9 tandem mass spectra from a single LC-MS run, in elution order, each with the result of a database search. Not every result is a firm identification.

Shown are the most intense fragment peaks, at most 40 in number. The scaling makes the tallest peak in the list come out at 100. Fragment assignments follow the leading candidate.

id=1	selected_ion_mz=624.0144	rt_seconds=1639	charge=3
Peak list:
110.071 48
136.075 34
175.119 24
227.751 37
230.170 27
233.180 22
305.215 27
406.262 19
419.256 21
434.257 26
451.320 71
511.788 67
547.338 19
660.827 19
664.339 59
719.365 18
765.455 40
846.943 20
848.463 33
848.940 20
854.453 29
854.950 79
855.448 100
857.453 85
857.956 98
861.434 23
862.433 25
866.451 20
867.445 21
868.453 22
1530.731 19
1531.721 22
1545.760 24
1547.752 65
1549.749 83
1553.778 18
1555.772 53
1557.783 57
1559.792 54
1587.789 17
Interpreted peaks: nothing assigned
Potential peptides: no peptide assigned

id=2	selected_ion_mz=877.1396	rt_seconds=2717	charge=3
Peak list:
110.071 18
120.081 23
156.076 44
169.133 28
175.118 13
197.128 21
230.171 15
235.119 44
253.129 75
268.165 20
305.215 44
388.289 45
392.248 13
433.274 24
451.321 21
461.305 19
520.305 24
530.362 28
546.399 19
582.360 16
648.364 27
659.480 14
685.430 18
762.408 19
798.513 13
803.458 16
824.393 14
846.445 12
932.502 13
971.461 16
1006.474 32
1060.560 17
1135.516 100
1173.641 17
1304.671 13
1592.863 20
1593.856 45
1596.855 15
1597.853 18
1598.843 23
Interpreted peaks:
156.08  y1 +H
253.13  y2 +P
685.43  y3 +K(tmtpro)
798.51  y4 +L
392.25  b1 +(tmtpro)-S
520.31  b2 +Q
648.36  b3 +Q
762.41  b4 +N
1006.47  b6 +DE
1135.52  b7 +E
235.12  y2-H2O
268.17  PVA internal
659.48  LLK(tmtpro) internal
110.07  Imm-H
305.22  whole tag
Potential peptides:
- (tmtpro)-SQQNDEEPVATSQLLK(tmtpro)PH (prob. 0.99)
Modified residues: a TMTpro tag on the N-terminus and a TMTpro tag on K16; Formula: C101[13C]14H187N27[15N]4O38; Backbone bonds with an ion: 10 of 17; From protein: E3 ubiquitin-protein ligase UBR4 (UBR4, Q5T4S7); Species: Homo sapiens; Termini: one end was not made by the enzyme

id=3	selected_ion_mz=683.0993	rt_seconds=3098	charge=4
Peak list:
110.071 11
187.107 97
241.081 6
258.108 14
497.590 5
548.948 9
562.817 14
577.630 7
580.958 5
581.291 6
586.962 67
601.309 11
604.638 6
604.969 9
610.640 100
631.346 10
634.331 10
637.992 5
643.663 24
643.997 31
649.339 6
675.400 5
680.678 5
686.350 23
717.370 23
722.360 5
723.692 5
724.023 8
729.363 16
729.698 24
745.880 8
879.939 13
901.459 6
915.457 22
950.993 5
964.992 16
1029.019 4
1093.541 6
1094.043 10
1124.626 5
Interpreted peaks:
187.11  y2 +PA
1124.63  b8
562.82  b8++
631.35  b9++ +H
717.37  b11++ +GD
745.88  b12++ +G
497.59  b12+++
548.95  b14+++ +PG
879.94  b15++ +N
586.96  b15+++
915.46  b16++ +A
610.64  b16+++
964.99  b17++ +V
643.66  b17+++
1029.02  b18++ +Q
686.35  b18+++
1093.54  b19++ +E
729.36  b19+++
258.11  QE internal
110.07  Imm-H
644.00  b17+++ M+1
729.70  b19+++ M+1
1094.04  b19++ M+1
Potential peptides:
- (tmtpro)-GRPAPGFHHGDGPGNAVQEIMIPA (prob. 0.90)
Modified residues: a TMTpro tag on the N-terminus; Formula: C114[13C]7H186N34[15N]2O34S; Backbone bonds with an ion: 11 of 23; From protein: Far upstream element-binding protein 1 (FUBP1, Q96AE4); Species: Homo sapiens; Termini: one end was not made by the enzyme

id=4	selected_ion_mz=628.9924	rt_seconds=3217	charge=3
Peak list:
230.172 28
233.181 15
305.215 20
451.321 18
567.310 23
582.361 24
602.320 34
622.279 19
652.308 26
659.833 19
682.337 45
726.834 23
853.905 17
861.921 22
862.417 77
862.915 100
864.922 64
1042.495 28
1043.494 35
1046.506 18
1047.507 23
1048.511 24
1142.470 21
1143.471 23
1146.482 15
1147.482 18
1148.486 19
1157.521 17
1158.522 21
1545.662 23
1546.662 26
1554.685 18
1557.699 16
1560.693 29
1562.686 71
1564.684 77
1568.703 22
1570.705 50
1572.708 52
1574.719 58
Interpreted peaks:
451.32  y1 +K(tmtpro)
582.36  y2 +M
602.32  y8++
659.83  y9++ +D
567.31  b2 +(tmtpro)-FD
682.34  b3 +D
305.22  whole tag
Potential peptides:
- (tmtpro)-FDDAVVQSDMK(tmtpro), carrying a sodium ion in place of a proton (+21.982 Da) at an undetermined site (prob. 0.25)

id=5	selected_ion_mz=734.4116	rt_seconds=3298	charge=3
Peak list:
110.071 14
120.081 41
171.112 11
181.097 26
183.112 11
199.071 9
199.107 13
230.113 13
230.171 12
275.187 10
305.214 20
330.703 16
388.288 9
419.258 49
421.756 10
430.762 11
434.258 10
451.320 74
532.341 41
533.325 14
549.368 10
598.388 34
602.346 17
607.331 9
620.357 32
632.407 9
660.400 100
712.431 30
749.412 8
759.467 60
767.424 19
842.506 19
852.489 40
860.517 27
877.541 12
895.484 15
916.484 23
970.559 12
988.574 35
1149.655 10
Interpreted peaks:
451.32  y1 +K(tmtpro)
598.39  y2 +F
712.43  y3 +N
916.48  y5 +GM(ox)
607.33  y8++ +PTV
419.26  b1 +(tmtpro)-N
532.34  b2 +L
660.40  b3 +Q
759.47  b4 +V
860.52  b5 +T
988.57  b6 +Q
852.49  y5-CH4SO
1149.66  y8-CH4SO
842.51  b5-H2O
970.56  b6-H2O
632.41  a3
171.11  PT-CO internal
181.10  PT-H2O internal
199.11  PT internal
230.11  TQ internal
120.08  Imm-F
305.21  whole tag
Potential peptides:
- (tmtpro)-NLQVTQPTVGM(ox)NFK(tmtpro) (prob. 0.99)
Modified residues: a TMTpro tag on the N-terminus, oxidation on M11 and a TMTpro tag on K14; Formula: C85[13C]14H163N21[15N]4O28S; Backbone bonds with an ion: 10 of 13; From protein: Small ribosomal subunit protein eS17 (RPS17, P08708); Species: Homo sapiens; Termini: one end was not made by the enzyme

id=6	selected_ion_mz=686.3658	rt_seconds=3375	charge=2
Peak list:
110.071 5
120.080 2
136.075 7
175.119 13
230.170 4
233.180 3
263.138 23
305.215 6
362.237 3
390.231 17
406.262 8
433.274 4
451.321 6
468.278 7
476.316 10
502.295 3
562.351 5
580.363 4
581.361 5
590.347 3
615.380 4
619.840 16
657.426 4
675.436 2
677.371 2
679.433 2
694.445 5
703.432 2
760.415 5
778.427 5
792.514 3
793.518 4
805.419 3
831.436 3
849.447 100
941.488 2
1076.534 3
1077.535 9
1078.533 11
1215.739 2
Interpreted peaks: nothing assigned
Potential peptides: unassigned

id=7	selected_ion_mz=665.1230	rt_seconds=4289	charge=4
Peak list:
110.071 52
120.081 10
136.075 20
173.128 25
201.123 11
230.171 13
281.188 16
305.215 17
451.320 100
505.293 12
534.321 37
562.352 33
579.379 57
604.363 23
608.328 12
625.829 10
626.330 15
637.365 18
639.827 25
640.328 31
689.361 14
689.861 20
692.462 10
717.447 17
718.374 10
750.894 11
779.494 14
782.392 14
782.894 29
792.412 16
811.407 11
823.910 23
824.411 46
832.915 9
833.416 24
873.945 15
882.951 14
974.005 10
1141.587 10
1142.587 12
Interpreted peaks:
451.32  y1 +K(tmtpro)
579.38  y2 +Q
692.46  y3 +L
779.49  y4 +S
505.29  b2 +(tmtpro)-AE
604.36  b3 +V
717.45  b4 +I
1141.59  b7 +M(ox)NY
639.83  b8++ +H
689.36  b9++ +V
782.39  b11++ +GE
832.92  b12++ +T
562.35  y2-NH3
823.91  b12-H2O++
824.41  b12-NH3++
873.95  b13-NH3++
974.01  b15-NH3++
173.13  TV-CO internal
201.12  TV internal
110.07  Imm-H
136.08  Imm-Y
305.22  whole tag
640.33  b8++ M+1
689.86  b9++ M+1
782.89  b11++ M+1
833.42  b12++ M+1
1142.59  b7 M+1
Potential peptides:
- (tmtpro)-AEVIM(ox)NYHVGETVLSLQK(tmtpro) via the M+2 peak (prob. 0.99)
Modified residues: a TMTpro tag on the N-terminus, oxidation on M5 and a TMTpro tag on K18; Formula: C106[13C]14H197N25[15N]4O35S; Backbone bonds with an ion: 12 of 17; From protein: Splicing factor 3B subunit 3 (SF3B3, Q15393); Species: Homo sapiens

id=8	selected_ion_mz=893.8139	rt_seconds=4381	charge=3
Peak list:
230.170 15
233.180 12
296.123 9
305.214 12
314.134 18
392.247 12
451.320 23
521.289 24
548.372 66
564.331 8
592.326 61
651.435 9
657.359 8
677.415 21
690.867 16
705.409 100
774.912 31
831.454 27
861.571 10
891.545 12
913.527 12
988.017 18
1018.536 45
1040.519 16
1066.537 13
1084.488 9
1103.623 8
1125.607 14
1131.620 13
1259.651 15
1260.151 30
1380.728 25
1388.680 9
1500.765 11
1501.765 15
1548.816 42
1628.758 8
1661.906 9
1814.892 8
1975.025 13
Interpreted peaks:
451.32  y1 +K(tmtpro)
548.37  y2 +P
677.42  y3 +E
891.55  y5 +LT
1125.61  y7 +PD(na)
1380.73  y10 +PSA
690.87  y10++
1548.82  y12 +PA
774.91  y12++
1661.91  y13 +L
831.45  y13++
1975.03  y16 +PTD
988.02  y16++
392.25  b1 +(tmtpro)-S
521.29  b2 +E
592.33  b3 +A
705.41  b4 +L
1018.54  b7 +PTD
1131.62  b8 +L
564.33  a3
1103.62  a8
296.12  PTD-H2O internal
314.13  PTD internal
305.21  whole tag
Potential peptides:
- (tmtpro)-SEALPTDLPAPSAPDLTEPK(tmtpro), carrying a sodium ion in place of a proton (+21.982 Da) at an undetermined site (prob. 0.90)
From protein: Glucosidase 2 subunit beta (PRKCSH, P14314); Species: Homo sapiens

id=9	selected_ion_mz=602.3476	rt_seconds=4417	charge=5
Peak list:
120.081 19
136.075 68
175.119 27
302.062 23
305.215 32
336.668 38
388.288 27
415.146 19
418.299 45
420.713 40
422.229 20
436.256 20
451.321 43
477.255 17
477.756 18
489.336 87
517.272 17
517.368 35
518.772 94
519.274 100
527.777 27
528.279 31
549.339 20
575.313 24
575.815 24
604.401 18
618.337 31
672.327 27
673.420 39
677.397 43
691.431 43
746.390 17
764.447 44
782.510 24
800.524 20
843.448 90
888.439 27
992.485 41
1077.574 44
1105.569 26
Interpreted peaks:
451.32  y1 +K(tmtpro)
764.45  y4 +PTD
672.33  b3 +(tmtpro)-HDD
336.67  b3++
420.71  b5++ +PA
477.26  b6++ +L
527.78  b7++ +T
518.77  b7-H2O++
575.31  b8-H2O++
305.22  whole tag
477.76  b6++ M+1
519.27  b7-H2O++ M+1
528.28  b7++ M+1
575.82  b8-H2O++ M+1
Potential peptides:
- (tmtpro)-HDDPALTLVAGLTSNK(tmtpro)PTDK(tmtpro) via the M+2 peak (prob. 0.85)
Modified residues: a TMTpro tag on the N-terminus, a TMTpro tag on K16 and a TMTpro tag on K20; Formula: C114[13C]21H224N28[15N]6O41; Backbone bonds with an ion: 6 of 19; From protein: Pyridoxal-dependent decarboxylase domain-containing protein 1 (PDXDC1, Q6P996); Species: Homo sapiens

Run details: Biological source: Homo sapiens. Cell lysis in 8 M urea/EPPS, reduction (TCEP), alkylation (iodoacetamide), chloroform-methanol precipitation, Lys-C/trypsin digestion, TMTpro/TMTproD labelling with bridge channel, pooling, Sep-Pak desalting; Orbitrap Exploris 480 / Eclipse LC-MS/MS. Conditions of this sample: material: cells. Protein cleavage by trypsin. Fragmentation by HCD.